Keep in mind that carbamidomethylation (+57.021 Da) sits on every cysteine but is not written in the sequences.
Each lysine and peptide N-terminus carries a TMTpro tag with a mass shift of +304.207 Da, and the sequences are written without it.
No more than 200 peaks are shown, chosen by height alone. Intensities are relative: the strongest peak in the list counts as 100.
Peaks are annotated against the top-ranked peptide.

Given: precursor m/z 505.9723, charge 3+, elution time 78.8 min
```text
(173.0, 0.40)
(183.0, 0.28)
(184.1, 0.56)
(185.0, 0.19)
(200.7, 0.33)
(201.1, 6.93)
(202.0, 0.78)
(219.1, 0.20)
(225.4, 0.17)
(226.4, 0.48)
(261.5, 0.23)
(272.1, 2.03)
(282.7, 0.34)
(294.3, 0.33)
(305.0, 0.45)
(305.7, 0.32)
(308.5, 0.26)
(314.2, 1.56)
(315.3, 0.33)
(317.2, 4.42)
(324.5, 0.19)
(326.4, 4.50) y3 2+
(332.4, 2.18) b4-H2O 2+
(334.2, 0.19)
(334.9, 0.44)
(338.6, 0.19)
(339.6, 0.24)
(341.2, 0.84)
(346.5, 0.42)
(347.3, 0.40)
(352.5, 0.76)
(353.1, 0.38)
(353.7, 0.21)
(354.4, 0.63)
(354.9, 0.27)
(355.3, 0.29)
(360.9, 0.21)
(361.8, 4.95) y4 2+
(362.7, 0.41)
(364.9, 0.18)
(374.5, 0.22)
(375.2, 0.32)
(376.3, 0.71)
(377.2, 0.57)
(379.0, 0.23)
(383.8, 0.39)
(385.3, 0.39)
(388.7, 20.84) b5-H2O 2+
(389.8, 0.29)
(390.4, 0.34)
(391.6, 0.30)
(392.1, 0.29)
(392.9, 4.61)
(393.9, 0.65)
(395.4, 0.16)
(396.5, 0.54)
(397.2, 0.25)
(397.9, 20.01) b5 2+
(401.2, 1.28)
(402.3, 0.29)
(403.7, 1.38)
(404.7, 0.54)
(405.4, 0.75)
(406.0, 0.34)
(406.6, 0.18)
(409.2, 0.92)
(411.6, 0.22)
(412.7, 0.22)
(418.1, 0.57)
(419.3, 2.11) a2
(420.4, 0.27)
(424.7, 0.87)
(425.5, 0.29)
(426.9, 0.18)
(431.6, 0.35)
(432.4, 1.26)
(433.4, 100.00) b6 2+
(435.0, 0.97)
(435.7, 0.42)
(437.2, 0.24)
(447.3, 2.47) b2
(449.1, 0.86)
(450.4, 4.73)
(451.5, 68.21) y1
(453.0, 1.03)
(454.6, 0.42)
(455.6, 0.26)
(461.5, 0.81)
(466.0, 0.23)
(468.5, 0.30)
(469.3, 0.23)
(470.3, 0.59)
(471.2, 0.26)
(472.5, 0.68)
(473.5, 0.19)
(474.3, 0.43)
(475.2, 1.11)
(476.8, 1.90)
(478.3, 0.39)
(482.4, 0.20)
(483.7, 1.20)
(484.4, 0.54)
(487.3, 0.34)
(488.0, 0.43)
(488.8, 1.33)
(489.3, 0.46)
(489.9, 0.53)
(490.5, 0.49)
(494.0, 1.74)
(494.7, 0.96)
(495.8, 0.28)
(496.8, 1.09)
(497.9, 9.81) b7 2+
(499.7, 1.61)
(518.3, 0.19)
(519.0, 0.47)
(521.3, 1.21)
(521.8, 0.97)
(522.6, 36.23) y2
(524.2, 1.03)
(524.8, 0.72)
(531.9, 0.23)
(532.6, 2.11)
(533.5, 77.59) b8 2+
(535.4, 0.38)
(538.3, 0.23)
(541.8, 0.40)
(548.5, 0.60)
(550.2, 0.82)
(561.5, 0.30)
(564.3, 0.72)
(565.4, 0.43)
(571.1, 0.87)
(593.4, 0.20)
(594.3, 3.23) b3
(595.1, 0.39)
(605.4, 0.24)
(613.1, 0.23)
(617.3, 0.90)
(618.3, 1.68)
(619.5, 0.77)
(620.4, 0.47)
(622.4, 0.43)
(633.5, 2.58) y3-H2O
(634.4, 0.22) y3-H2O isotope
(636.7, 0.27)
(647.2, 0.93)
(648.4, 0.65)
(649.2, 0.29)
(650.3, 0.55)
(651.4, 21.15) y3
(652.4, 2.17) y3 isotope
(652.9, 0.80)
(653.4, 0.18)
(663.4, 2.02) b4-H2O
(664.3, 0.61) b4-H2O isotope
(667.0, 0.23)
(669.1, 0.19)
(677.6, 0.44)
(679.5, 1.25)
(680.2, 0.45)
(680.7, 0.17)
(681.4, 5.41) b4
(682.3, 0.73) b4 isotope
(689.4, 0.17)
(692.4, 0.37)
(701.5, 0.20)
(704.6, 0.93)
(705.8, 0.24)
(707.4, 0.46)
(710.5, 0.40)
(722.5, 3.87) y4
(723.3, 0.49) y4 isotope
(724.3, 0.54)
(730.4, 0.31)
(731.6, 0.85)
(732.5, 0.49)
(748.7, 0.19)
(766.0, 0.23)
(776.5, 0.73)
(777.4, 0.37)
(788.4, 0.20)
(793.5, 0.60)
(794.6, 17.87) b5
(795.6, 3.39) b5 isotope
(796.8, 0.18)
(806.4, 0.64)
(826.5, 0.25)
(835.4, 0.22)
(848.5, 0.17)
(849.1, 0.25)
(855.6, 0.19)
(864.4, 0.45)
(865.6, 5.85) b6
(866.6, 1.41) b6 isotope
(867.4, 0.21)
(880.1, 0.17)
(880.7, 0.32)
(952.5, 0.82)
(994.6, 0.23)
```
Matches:
  AAFSLAEAK | secure
PTMs: only the fixed ones | Error: -0.2 ppm | Share of listed intensity explained: 79% | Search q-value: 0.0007 | Source protein: V-type proton ATPase subunit D (Atp6v1d, P57746) | Species: Mus musculus | Observed mass: 1514.895 Da | Peptide ends: one end was not made by the enzyme

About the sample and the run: The sample was taken from Mus musculus. Recorded for this sample: material: retina; mixed conditions: nine mouse strains at 4, 12 and 18 months, both sexes, plus pooled carrier channel. The peptides come from proteins digested with trypsin. Tandem mass spectra were obtained on Orbitrap Eclipse by means of CID fragmentation. Low-resolution MS/MS; allow 0.5 m/z on fragment masses.